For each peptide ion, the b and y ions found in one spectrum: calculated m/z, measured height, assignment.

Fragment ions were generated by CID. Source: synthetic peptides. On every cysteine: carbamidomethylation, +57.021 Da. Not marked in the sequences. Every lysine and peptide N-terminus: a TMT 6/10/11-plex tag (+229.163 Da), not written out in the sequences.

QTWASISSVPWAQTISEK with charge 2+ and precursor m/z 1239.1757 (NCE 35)
376.28; 300 y1
459.28; 400 b2
505.32; 200 y2
592.35; 1200 y3
645.36; 700 b3
705.43; 400 y4
716.39; 1300 b4
803.42; 1300 b5
806.48; 700 y5
916.51; 1500 b6
917.00; 900 y15++
934.54; 800 y6
1003.54; 1600 b7
1005.58; 1100 y7
1060.56; 500 y17++
1090.57; 1300 b8
1189.64; 2000 b9
1191.66; 400 y8
1288.71; 10000 y9
1387.78; 900 y10
1472.77; 200 b11
1474.81; 700 y11
1543.81; 300 b12
1561.84; 2100 y12
1671.87; 200 b13
1674.93; 400 y13
1761.96; 700 y14
1772.92; 100 b14
1833.00; 400 y15
1886.00; 200 b15

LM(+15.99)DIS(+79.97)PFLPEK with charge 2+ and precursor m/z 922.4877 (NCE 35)
343.25; 400 b1
376.28; 2200 y1
490.29; 300 b2
505.32; 400 y2
602.37; 9800 y3
605.32; 3401 b3
620.33; 600 y8++
677.85; 500 y9++
715.46; 1400 y4
718.40; 2000 b4
751.36; 100 y10++
862.52; 1000 y5
885.40; 1200 b5
959.58; 10000 y6
982.45; 100 b6
1126.57; 600 y7
1129.52; 700 b7
1239.66; 1100 y8
1242.60; 4500 b8
1354.69; 200 y9
1468.70; 500 b10
1501.72; 300 y10

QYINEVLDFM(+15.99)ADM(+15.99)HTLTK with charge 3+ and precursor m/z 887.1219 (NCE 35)
358.23; 833 b1
376.28; 5000 y1
414.76; 1666 y5++
477.32; 5835 y2
521.29; 1666 b2
545.79; 1666 y7++
581.31; 1666 y8++
590.41; 7500 y3
634.38; 3333 b3
691.46; 9165 y4
728.36; 5835 y10++
748.42; 1666 b4
785.88; 1666 y11++
828.51; 5000 y5
842.42; 1666 y12++
877.46; 3333 b5
975.55; 1666 y6
976.53; 5835 b6
984.96; 3333 b14++
1013.49; 1666 y15++
1035.48; 3333 b15++
1070.04; 833 y16++
1089.61; 5000 b7
1090.58; 3333 y7
1092.02; 1666 b16++
1142.55; 1666 b17++
1151.57; 1666 y17++
1161.61; 1666 y8
1204.64; 10000 b8
1351.71; 2500 b9
1684.81; 1666 b12

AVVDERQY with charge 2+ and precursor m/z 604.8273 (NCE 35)
301.21; 900 b1
400.28; 1100 b2
450.26; 1899 b6++
466.24; 1300 y3
499.34; 1000 b3
514.29; 900 b7++
595.28; 7500 y4
614.37; 10000 b4
710.31; 200 y5
743.41; 900 b5
809.38; 300 y6
908.45; 400 y7

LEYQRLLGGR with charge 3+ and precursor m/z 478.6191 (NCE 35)
175.12; 1200 y1
232.14; 400 y2
258.17; 100 y5++
289.16; 3999 y3
336.22; 1000 y6++
343.25; 1600 b1
400.25; 1000 y7++
402.25; 5801 y4
460.26; 5498 b5++
472.30; 9902 b2
481.78; 800 y8++
515.33; 7300 y5
516.81; 3501 b6++
546.30; 2500 y9++
573.35; 4500 b7++
601.86; 3401 b8++
630.37; 10000 b9++
635.36; 3799 b3
763.42; 1500 b4

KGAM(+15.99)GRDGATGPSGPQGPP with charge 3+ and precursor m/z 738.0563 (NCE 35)
213.12; 400 y2
270.14; 300 y3
358.25; 100 b3++
495.26; 300 y5
538.33; 200 b6++
552.28; 500 y6
587.43; 600 b1
595.84; 1899 b7++
624.35; 200 b8++
639.31; 600 y7
647.31; 100 y14++
659.87; 700 b9++
675.82; 200 y15++
710.39; 1500 b10++
715.49; 100 b3
787.43; 100 b12++
793.38; 400 y9
813.37; 200 y18++
830.95; 1000 b13++
859.46; 2100 b14++
894.43; 300 y10
907.98; 100 b15++
972.01; 5000 b16++
1000.52; 10000 b17++
1022.49; 500 y12

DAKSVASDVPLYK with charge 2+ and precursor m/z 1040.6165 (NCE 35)
345.20; 300 b1
376.28; 1000 y1
416.23; 100 b2
539.34; 1300 y2
616.85; 900 b8++
652.42; 300 y3
666.38; 700 b9++
714.91; 200 b10++
749.48; 5898 y4
771.45; 400 b11++
773.49; 900 b3
833.00; 400 y11++
848.54; 6401 y5
852.98; 300 b12++
860.52; 600 b4
868.52; 10000 y12++
959.59; 1200 b5
963.57; 1600 y6
1030.63; 700 b6
1050.60; 600 y7
1117.66; 300 b7
1121.64; 1200 y8
1220.71; 500 y9
1232.69; 7202 b8
1307.74; 800 y10
1331.76; 3201 b9
1428.81; 100 b10
1541.89; 600 b11
1704.96; 700 b12
1736.04; 200 y12

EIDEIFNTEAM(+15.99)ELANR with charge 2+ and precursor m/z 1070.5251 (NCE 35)
359.21; 1578 b1
360.20; 526 y3
472.30; 1368 b2
473.28; 3369 y4
475.22; 211 y8++
587.32; 10000 b3
602.33; 737 y5
656.30; 105 y11++
716.37; 5156 b4
749.36; 421 y6
820.40; 1473 y7
829.45; 4736 b5
891.42; 211 y15++
949.44; 737 y8
976.52; 3157 b6
1050.49; 737 y9
1090.56; 1578 b7
1164.53; 1263 y10
1191.61; 842 b8
1311.60; 2316 y11
1320.65; 2106 b9
1391.69; 1473 b10
1424.68; 1158 y12
1538.72; 842 b11
1553.73; 3474 y13
1667.77; 842 b12
1668.75; 2421 y14
1780.85; 421 b13
1781.84; 737 y15
1851.89; 211 b14
1965.93; 421 b15

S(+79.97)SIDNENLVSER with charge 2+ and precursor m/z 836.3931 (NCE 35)
359.20; 300 y6++
391.19; 1500 y3
397.17; 1000 b1
484.20; 200 b2
490.26; 1200 y4
597.28; 900 b3
603.35; 700 y5
712.31; 5298 b4
717.39; 2000 y6
826.35; 1100 b5
846.43; 900 y7
955.40; 900 b6
960.47; 10000 y8
1069.44; 500 b7
1075.50; 2500 y9
1182.52; 1400 b8
1188.59; 600 y10
1275.62; 2900 y11
1281.59; 2000 b9
1497.67; 300 b11

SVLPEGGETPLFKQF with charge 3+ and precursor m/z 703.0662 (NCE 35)
294.14; 800 y2
326.21; 100 y3++
399.74; 500 y4++
416.27; 600 b2
456.28; 100 y5++
504.81; 5200 y6++
529.35; 3301 b3
555.33; 3999 y7++
619.85; 6001 y8++
626.41; 900 b4
648.36; 4700 y9++
651.40; 3201 y3
676.87; 900 y10++
741.40; 200 y11++
755.45; 1300 b5
789.92; 600 y12++
798.47; 2400 y4
812.47; 900 b6
846.46; 300 y13++
869.49; 900 b7
896.00; 300 y14++
907.53; 10000 b13++
911.56; 1200 y5
971.56; 500 b14++
998.54; 2000 b8
1008.61; 4399 y6
1099.58; 3799 b9
1109.66; 500 y7
1309.72; 100 b11

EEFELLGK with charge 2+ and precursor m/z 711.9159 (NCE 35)
359.21; 3501 b1
376.28; 2100 y1
433.30; 10000 y2
488.26; 5898 b2
532.81; 200 y7++
546.38; 6699 y3
635.32; 4099 b3
659.47; 7598 y4
764.37; 8501 b4
788.51; 3401 y5
877.45; 7700 b5
935.58; 5498 y6
990.53; 7300 b6
1047.56; 2200 b7
1064.62; 3501 y7

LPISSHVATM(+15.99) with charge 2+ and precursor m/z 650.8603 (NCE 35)
267.10; 1200 y2
338.14; 1200 y3
343.25; 3999 b1
432.76; 6001 b6++
437.21; 400 y4
482.29; 6401 b7++
517.81; 10000 b8++
553.39; 800 b3
568.34; 8799 b9++
574.27; 400 y5
640.42; 400 b4
727.46; 1600 b5
864.51; 3201 b6
958.47; 5601 y9
963.58; 5200 b7
1034.62; 2400 b8

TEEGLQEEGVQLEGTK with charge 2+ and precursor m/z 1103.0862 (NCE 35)
331.22; 500 b1
376.28; 1700 y1
460.26; 2500 b2
477.32; 900 y2
534.34; 7002 y3
589.30; 3999 b3
646.32; 3701 b4
663.39; 3501 y4
759.41; 4800 b5
776.47; 5200 y5
887.47; 8999 b6
904.53; 4099 y6
1003.60; 1700 y7
1016.51; 7300 b7
1060.62; 10000 y8
1145.55; 7202 b8
1189.66; 5801 y9
1202.57; 3999 b9
1301.64; 6499 b10
1318.71; 4700 y10
1429.70; 6899 b11
1446.76; 2900 y11
1542.78; 3000 b12
1559.85; 1000 y12
1616.87; 4500 y13
1671.83; 5601 b13
1728.85; 900 b14
1745.91; 1700 y14
1829.90; 900 b15
1874.95; 900 y15

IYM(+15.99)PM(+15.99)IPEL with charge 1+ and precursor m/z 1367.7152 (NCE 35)
506.32; 989 b2
653.35; 3076 b3
715.37; 1208 y6
862.40; 220 y7
897.44; 1318 b5
1010.53; 10000 b6
1025.47; 220 y8
1107.58; 110 b7
1236.62; 1648 b8